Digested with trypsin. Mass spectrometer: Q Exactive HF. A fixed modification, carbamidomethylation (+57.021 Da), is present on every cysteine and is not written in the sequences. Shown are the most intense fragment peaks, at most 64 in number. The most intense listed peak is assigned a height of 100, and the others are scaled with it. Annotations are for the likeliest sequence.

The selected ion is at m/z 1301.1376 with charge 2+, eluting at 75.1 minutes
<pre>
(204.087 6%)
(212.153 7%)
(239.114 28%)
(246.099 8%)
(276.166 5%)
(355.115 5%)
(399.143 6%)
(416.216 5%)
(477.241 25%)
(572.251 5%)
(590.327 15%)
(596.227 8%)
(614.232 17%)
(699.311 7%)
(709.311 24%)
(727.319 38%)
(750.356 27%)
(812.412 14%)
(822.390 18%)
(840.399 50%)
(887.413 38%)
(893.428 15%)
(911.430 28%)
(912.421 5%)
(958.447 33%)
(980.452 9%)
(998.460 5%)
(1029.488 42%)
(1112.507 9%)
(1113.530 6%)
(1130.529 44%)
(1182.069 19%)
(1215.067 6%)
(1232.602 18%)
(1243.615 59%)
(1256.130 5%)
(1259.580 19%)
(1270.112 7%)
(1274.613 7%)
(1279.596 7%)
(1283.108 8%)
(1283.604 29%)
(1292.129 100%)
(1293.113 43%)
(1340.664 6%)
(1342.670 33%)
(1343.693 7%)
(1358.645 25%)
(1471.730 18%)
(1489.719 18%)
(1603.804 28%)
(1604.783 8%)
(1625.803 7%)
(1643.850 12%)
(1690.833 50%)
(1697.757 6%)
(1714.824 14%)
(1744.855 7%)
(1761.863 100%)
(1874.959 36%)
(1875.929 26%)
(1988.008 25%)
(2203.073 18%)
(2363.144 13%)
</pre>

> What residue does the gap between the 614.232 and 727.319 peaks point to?
gap=113.087; residue=leucine or isoleucine (L/I); residue mass=113.084

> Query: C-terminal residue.
It is arginine (R).

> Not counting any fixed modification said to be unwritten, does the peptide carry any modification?
No modifications to list.

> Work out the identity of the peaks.
| m/z | ion |
|---|---|
| 276.166 | y2+ |
| 477.241 | y4+ |
| 590.327 | y5+ |
| 750.356 | y6+ |
| 887.413 | y7+ |
| 958.447 | y8+ |
| 1029.488 | y9+ |
| 1130.529 | y10+ |
| 1243.615 | y11+ |
| 1342.670 | y12+ |
| 1603.804 | y14+ |
| 1690.833 | y15+ |
| 1761.863 | y16+ |
| 1874.959 | y17+ |
| 1988.008 | y18+ |
| 2363.144 | y22+ |
| 1182.069 | y22++ |
| 1232.602 | y23++ |
| 239.114 | b2+ |
| 399.143 | b3+ |
| 614.232 | b6+ |
| 727.319 | b7+ |
| 840.399 | b8+ |
| 911.430 | b9+ |
| 998.460 | b10+ |
| 1112.507 | b11+ |
| 1259.580 | b12+ |
| 1358.645 | b13+ |
| 1471.730 | b14+ |
| 1714.824 | b17+ |
| 1113.530 | y10-NH3+ |
| 1744.855 | y16-NH3+ |
| 596.227 | b6-H2O+ |
| 709.311 | b7-H2O+ |
| 822.390 | b8-H2O+ |
| 893.428 | b9-H2O+ |
| 980.452 | b10-H2O+ |
| 1340.664 | b13-H2O+ |
| 1625.803 | b16-H2O+ |
| 1292.129 | precursor-H2O++ |
| 416.216 | internal-ISNT |

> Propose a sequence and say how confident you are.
{"HTCGGTLIASNFVLTAAHCISNTR": 0.99}

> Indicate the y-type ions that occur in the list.
y2, y4, y5, y6, y7, y8, y9, y10, y11, y12, y14, y15, y16, y17, y18, y22 and y23.

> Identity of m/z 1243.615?
It is y11+ at m/z 1243.615: the last 11 residues (LTAAHCISNTR), charge 1+.